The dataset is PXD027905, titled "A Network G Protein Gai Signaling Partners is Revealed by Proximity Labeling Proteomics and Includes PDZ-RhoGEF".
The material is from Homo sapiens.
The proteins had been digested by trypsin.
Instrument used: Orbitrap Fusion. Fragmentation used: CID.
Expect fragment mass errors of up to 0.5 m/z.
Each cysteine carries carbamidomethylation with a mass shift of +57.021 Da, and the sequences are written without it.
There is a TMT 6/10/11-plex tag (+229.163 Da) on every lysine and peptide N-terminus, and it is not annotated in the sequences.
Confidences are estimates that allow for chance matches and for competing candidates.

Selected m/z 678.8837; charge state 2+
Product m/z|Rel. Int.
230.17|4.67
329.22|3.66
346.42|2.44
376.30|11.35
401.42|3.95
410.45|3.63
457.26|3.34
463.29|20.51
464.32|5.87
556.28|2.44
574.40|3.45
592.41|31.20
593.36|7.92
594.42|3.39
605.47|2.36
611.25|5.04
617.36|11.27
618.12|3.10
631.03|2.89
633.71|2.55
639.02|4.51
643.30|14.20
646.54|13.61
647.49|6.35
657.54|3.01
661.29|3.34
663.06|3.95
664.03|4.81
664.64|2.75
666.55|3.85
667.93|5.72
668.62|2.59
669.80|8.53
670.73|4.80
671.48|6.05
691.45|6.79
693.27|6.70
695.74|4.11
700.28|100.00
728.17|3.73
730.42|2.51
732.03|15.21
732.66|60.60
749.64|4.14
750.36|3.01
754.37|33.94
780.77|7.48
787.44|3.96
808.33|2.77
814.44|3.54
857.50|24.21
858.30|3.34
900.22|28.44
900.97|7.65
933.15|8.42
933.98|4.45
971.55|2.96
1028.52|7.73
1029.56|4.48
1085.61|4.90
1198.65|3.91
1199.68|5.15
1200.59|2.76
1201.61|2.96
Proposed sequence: VQICLQNPR, very likely
Modifications: only the fixed ones
Formula: C55[13C]4H102N17[15N]O16S
Theoretical neutral mass: 1355.7546 Da
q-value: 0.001
Protein match: Circadian clock protein PASD1 (PASD1, Q8IV76)
Protein positions: 583-591
Protein's organism: Homo sapiens
Residues the ladder does not order: L5-Q6, P8-R9
Interpreted peaks:
b_1 329.22
b_2 457.26
p-H2O^2 669.80
b_4 730.42
y_6 787.44
y_7 900.22
b_6 971.55
y_8 1028.52
y_8 M+1 1029.56
b_7 1085.61